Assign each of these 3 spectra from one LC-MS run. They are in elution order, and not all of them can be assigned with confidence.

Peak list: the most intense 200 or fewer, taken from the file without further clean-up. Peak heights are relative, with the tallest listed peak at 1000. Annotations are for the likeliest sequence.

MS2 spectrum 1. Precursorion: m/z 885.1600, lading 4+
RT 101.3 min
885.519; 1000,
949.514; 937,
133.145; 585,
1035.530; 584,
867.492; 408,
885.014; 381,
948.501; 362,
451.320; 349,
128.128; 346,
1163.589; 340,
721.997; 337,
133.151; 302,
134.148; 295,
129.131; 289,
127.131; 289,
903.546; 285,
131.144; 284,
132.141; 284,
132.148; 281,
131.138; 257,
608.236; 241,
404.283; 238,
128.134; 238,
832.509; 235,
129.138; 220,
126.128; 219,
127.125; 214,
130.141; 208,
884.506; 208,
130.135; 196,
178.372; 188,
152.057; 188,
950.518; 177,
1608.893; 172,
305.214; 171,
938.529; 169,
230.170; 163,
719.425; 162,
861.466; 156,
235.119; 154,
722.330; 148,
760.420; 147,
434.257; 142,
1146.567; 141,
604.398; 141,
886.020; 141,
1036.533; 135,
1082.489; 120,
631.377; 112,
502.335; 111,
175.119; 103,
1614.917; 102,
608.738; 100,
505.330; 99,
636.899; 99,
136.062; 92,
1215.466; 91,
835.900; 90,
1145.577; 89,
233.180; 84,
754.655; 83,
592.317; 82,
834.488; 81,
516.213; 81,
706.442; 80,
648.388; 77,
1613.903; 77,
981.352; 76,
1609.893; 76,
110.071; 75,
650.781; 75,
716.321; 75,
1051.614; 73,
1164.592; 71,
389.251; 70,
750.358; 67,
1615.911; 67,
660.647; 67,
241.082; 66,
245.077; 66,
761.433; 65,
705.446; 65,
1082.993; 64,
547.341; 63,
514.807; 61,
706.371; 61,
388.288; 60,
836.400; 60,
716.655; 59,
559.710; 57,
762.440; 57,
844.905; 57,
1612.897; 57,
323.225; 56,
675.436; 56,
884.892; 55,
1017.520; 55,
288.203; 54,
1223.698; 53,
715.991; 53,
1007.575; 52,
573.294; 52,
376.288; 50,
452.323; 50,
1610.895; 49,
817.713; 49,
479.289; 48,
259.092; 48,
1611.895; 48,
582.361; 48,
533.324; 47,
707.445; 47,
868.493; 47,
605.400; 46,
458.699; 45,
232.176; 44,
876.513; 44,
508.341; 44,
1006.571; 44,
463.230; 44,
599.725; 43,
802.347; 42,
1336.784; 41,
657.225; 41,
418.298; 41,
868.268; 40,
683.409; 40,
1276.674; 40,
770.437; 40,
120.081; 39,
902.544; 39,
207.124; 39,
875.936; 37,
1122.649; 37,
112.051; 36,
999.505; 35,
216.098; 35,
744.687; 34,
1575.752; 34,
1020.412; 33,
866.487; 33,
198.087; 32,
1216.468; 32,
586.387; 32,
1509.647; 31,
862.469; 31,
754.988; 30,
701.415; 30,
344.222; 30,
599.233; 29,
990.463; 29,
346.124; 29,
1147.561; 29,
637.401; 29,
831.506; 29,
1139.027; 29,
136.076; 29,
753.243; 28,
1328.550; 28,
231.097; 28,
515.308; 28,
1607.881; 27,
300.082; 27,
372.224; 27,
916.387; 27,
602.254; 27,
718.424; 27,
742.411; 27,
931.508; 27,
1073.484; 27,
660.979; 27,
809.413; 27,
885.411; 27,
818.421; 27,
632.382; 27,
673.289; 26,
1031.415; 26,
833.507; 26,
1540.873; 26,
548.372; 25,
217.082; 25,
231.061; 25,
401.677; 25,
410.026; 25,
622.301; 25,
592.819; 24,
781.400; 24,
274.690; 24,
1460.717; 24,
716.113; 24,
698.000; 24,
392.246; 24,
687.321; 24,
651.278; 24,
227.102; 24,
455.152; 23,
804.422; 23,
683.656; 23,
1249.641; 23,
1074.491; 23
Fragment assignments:
y1 175.119
y2 288.203
y3 389.251
y4 502.335
y5 631.377
y6 760.420
y7 861.466
y8 948.501
y9 1035.530
y10 1163.589
y11 1276.674
b1 404.283
b2 505.330
b3 604.398
b4 705.446
b5 834.488
b6 949.514
b8 2+ 592.317
b10 2+ 706.371
b12 2+ 818.421
b13 2+ 875.936
b14 3+ 622.301
b15 2+ 990.463
b15 3+ 660.647
b17 3+ 754.655
y3-NH3 372.224
y6-H2O 742.411
y9-H2O 1017.520
y10-H2O 1145.577
y10-NH3 1146.567
y10-H2O 2+ 573.294
y13-H3PO4 1460.717
y14-H3PO4 1575.752
b3-H2O 586.387
b6-H2O 931.508
b12-H2O 2+ 809.413
b17-H3PO4 2+ 1082.489
b18-H3PO4 2+ 1139.027
b24-H2O 2+ 1509.647
a1 376.288
QS-H2O internal 198.087
PH-CO internal 207.124
QS internal 216.098
ED-CO internal 217.082
TE internal 231.097
PH internal 235.119
EE-H2O internal 241.082
ED internal 245.077
EE internal 259.092
TED internal 346.124
DSHD internal 455.152
DPHI internal 463.230
PHIDSH internal 687.321
immonium H 110.071
whole tag 305.214
reporter ion 126.128
reporter ion 127.125
reporter ion 127.131
reporter ion 128.128
reporter ion 128.134
reporter ion 129.131
reporter ion 129.138
reporter ion 130.135
reporter ion 130.141
reporter ion 131.138
reporter ion 131.144
reporter ion 132.141
reporter ion 132.148
reporter ion 133.145
reporter ion 133.151
reporter ion 134.148
b8 2+ isotope 592.819
b3 isotope 605.400
y5 isotope 632.382
b15 3+ isotope 660.979
b17 3+ isotope 754.988
y7 isotope 862.469
b6 isotope 950.518
y9 isotope 1036.533
b17-H3PO4 2+ isotope 1082.993
y10-NH3 isotope 1147.561
y10 isotope 1164.592
Best hit: [TMTpro]-VTVTEDPHIDSHDNDS[Phospho]DIQSSTEELTLR (confidence 65%); [TMTpro]-VTVTEDPHIDS[Phospho]HDNDSDIQSSTEELTLR (confidence 35%)
The site of the modification is ambiguous.

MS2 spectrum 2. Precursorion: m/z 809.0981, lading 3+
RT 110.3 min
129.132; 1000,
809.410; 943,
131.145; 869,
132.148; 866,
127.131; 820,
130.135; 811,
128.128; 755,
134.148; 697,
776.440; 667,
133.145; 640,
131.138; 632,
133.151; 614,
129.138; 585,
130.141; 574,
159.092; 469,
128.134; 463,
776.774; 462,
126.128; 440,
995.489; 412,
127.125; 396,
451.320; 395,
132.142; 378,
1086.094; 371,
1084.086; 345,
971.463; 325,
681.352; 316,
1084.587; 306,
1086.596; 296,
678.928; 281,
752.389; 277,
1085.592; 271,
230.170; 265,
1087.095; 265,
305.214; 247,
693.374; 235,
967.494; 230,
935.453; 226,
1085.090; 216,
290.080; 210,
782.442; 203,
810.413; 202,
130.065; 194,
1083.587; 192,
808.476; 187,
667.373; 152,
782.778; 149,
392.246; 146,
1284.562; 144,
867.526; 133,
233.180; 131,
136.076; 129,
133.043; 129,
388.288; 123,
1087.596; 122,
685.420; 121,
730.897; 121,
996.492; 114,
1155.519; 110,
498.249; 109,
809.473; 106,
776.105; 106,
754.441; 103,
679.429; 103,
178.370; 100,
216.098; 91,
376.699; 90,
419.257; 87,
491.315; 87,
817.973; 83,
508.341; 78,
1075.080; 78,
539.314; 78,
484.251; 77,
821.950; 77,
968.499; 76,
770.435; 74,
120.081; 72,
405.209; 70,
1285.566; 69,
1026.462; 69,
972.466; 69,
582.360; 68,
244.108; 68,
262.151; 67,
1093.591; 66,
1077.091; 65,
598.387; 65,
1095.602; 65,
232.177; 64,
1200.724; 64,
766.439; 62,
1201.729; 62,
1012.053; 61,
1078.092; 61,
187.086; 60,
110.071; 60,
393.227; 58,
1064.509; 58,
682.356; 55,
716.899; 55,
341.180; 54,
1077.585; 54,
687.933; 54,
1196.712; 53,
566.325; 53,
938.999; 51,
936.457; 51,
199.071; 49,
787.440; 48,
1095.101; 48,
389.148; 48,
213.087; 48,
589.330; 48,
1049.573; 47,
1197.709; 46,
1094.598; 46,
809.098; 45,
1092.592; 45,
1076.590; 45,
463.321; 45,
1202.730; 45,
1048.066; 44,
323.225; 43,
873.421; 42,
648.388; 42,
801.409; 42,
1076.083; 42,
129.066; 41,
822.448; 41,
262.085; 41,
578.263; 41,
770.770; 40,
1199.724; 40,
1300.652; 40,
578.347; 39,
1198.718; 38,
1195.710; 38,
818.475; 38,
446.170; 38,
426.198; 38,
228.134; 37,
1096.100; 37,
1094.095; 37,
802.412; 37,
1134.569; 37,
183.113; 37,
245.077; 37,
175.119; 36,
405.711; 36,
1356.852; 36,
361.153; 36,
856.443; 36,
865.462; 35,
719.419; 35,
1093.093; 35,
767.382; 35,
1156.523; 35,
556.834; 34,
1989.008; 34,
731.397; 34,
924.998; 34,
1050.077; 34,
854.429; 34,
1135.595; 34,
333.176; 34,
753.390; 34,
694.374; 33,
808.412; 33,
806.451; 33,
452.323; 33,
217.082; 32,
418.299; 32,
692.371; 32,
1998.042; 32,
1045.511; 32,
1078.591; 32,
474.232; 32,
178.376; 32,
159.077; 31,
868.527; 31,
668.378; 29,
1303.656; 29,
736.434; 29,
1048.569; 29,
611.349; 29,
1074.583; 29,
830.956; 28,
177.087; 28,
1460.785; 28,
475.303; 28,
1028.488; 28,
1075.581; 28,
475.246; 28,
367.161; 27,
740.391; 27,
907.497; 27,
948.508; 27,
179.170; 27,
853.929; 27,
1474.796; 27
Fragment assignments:
y1 451.320
y2 598.387
y3 685.420
b1 392.246
b2 491.315
b3 578.347
b4 693.374
b5 856.443
b6 971.463
b7 1028.488
b8 1460.785
b8 2+ 730.897
b9 2+ 787.440
y4-H3PO4 754.441
y5-H3PO4 867.526
y7-H3PO4 1356.852
y7-H3PO4 2+ 678.928
y9-H3PO4 2+ 817.973
b10-H3PO4 2+ 821.950
b11-H3PO4 2+ 865.462
b12-H3PO4 2+ 938.999
a2 463.321
parent-H3PO4 3+ 776.440
parent 3+ 809.098
immonium F 120.081
immonium Y 136.076
whole tag 305.214
reporter ion 126.128
reporter ion 127.125
reporter ion 127.131
reporter ion 128.128
reporter ion 128.134
reporter ion 129.132
reporter ion 129.138
reporter ion 130.135
reporter ion 130.141
reporter ion 131.138
reporter ion 131.145
reporter ion 132.142
reporter ion 132.148
reporter ion 133.145
reporter ion 133.151
reporter ion 134.148
y1 isotope 452.323
y7-H3PO4 2+ isotope 679.429
b4 isotope 694.374
b8 2+ isotope 731.397
parent-H3PO4 3+ isotope 776.774
y9-H3PO4 2+ isotope 818.475
b10-H3PO4 2+ isotope 822.448
y5-H3PO4 isotope 868.527
b6 isotope 972.466
Best hit: [TMTpro]-SVSDYDGK[TMTpro]LS[Phospho]SFK[TMTpro] (confidence 99%)

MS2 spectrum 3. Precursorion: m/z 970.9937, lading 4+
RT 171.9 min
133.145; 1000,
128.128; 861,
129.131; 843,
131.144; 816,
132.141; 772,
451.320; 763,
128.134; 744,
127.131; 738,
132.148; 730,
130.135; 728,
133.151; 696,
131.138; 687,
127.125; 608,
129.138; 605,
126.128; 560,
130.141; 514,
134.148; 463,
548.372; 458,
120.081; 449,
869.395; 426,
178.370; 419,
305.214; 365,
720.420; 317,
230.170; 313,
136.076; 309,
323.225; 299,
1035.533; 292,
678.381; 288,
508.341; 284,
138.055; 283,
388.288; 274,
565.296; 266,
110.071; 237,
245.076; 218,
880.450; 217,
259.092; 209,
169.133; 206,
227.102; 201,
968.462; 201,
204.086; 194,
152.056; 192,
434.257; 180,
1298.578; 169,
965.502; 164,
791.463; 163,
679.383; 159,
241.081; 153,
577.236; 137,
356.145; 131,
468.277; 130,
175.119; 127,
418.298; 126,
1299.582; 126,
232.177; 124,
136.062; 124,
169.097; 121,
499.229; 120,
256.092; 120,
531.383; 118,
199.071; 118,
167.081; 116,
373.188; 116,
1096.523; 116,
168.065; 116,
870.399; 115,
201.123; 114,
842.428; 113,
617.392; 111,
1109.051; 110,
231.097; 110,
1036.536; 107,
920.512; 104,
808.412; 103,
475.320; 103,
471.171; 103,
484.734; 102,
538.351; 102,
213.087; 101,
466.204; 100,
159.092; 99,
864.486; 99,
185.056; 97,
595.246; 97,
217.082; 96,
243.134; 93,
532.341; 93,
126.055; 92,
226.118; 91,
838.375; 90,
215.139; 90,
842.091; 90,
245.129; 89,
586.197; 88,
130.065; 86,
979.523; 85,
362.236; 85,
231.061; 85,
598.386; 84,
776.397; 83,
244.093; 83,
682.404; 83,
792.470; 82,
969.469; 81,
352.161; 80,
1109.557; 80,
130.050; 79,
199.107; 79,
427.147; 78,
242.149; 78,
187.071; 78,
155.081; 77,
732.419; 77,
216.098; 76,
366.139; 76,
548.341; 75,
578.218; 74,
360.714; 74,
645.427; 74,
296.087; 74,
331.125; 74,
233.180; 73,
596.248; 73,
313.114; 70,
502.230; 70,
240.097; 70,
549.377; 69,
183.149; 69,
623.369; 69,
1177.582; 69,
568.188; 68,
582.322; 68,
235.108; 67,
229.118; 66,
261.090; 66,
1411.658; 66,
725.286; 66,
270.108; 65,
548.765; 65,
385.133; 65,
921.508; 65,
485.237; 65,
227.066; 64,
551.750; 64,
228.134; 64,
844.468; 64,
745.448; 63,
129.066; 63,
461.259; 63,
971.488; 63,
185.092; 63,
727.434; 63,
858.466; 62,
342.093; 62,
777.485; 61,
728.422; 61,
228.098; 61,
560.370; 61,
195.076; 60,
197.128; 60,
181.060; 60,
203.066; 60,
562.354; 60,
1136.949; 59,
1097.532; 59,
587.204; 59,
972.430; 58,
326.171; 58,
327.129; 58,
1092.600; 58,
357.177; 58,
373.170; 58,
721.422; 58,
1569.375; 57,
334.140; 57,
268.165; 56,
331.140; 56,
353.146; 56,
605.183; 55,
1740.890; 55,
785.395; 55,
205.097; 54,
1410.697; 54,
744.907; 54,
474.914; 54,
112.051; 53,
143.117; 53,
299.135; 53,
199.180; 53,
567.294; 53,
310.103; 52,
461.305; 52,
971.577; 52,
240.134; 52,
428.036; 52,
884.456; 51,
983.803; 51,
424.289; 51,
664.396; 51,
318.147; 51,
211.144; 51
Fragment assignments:
y1 451.320
y2 508.341
y3 623.369
y4 720.420
y4 2+ 360.714
y5 880.450
y6 979.523
y7 1092.600
b2 582.322
b5 869.395
b6 968.462
b7 1096.523
b9 1298.578
b10 1411.658
b2-NH3 565.296
PDG internal 270.108
QSD-H2O internal 313.114
GLM[Oxidation] internal 318.147
QSD internal 331.125
LVC[Carbamidomethyl] internal 373.188
immonium F 120.081
immonium Y 136.076
whole tag 305.214
reporter ion 126.128
reporter ion 127.125
reporter ion 127.131
reporter ion 128.128
reporter ion 128.134
reporter ion 129.131
reporter ion 129.138
reporter ion 130.135
reporter ion 130.141
reporter ion 131.138
reporter ion 131.144
reporter ion 132.141
reporter ion 132.148
reporter ion 133.145
reporter ion 133.151
reporter ion 134.148
y4 isotope 721.422
b5 isotope 870.399
b6 isotope 969.469
b7 isotope 1097.532
b9 isotope 1299.582
Best hit: [TMTpro]-NYDGDVQSDILAQGFGSLGLM[Oxidation]TSVLVC[Carbamidomethyl]PDGK[TMTpro] (confidence 90%)

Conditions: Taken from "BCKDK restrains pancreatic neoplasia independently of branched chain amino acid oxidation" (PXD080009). The sample originates from Mus musculus. Sample details: material: pancreas tissue; extract: phosphopeptide enrichment (Fe-NTA). enzyme=trypsin. Peptides were fragmented with HCD and the spectra were recorded on Orbitrap Fusion Lumos.